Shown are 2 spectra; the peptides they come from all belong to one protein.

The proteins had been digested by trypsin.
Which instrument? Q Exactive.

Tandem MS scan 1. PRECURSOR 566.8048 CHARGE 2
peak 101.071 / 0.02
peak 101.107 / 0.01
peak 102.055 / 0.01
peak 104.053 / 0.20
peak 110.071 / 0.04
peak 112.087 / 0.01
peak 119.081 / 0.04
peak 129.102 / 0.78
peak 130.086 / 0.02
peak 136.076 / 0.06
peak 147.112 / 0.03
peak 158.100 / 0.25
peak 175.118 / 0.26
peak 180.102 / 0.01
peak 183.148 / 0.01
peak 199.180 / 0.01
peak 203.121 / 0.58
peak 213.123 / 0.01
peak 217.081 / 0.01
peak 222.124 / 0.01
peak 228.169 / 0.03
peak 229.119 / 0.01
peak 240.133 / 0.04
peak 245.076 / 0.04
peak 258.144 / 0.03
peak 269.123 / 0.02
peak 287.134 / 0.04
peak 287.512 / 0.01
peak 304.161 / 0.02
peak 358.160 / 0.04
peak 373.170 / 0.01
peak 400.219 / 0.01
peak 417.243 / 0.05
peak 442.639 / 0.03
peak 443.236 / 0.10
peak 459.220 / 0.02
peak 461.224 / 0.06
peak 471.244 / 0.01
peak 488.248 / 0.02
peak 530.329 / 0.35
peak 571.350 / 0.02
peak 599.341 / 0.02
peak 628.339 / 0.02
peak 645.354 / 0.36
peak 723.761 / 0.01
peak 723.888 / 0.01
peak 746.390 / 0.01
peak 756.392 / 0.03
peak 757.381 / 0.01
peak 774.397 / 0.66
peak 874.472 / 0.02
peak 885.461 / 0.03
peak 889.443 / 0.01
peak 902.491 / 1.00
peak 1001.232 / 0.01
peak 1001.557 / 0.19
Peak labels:
- 101.107: immonium K
- 102.055: immonium E
- 104.053: immonium M
- 112.087: immonium R-NH3
- 175.118: y1
- 203.121: a2
- 217.081: int. ED-CO
- 228.169: int. VK
- 229.119: int. DL
- 240.133: int. KE-H2O
- 245.076: int. ED
- 258.144: int. KE
- 287.134: y2-NH3
- 304.161: y2
- 358.160: int. EDL
- 373.170: int. KED
- 400.219: y3-NH3
- 417.243: y3
- 443.236: y7-NH3^2
- 471.244: int. EDLI
- 488.248: b4
- 530.329: y4
- 645.354: y5
- 756.392: y6-H2O
- 774.397: y6
- 885.461: y7-NH3
- 902.491: y7
- 1001.557: y8
Likeliest peptide: MVKEDLIER [firm]

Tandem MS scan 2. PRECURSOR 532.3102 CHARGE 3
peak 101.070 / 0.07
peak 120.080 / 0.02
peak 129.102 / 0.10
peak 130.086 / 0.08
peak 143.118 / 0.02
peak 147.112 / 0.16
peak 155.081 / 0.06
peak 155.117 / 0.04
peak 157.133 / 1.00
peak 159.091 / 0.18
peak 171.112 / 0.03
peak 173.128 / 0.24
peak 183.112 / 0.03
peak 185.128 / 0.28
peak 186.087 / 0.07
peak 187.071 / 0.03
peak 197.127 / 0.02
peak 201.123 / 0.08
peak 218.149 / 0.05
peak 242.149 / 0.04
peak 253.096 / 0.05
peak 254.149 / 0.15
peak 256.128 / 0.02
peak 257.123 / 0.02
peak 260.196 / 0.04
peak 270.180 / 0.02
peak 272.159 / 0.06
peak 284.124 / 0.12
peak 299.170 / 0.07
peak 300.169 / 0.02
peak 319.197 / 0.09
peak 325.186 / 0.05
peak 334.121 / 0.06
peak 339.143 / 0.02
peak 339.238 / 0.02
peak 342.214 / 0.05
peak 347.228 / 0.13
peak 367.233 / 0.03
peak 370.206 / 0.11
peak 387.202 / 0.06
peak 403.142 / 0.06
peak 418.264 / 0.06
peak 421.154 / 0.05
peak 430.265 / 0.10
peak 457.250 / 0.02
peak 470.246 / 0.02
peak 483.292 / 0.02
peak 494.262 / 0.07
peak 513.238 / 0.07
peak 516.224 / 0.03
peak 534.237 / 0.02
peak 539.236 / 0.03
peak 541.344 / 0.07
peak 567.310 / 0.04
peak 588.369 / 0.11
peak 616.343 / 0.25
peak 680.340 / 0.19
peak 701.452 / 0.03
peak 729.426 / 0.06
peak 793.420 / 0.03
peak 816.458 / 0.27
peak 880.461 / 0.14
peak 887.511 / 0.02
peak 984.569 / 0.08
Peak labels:
- 101.070: immonium Q
- 129.102: y1-H2O
- 130.086: y1-NH3
- 143.118: int. LG-CO
- 147.112: y1
- 155.081: int. PG
- 157.133: a2
- 171.112: int. LG
- 185.128: b2
- 186.087: int. GGA
- 187.071: int. GE
- 201.123: y2-NH3
- 218.149: y2
- 242.149: b3
- 270.180: int. GIV
- 284.124: int. PGE
- 299.170: b4
- 319.197: y3
- 342.214: a5
- 370.206: b5
- 418.264: y4
- 483.292: b6
- 567.310: int. PGEIGI
- 588.369: y6
- 701.452: y7
- 887.511: y9
- 984.569: y10
Likeliest peptide: ALGGALQPGEIGIVTAK [firm]
Probably mixed in: ALSIWM(+15.99)SIK (2+), giving y2 260.196, b3 272.159, y3 347.228, y4 494.262, y5 680.340, y6 793.420, y7 880.461

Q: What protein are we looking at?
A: KaiC-like domain-containing protein (HMPREF9195_00760, A0AA87NS20, Treponema medium).

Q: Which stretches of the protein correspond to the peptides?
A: MVKEDLIER (1-9), ALGGALQPGEIGIVTAK (18-34).

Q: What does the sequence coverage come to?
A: The protein has 227 residues and they cover 26 of them (11%).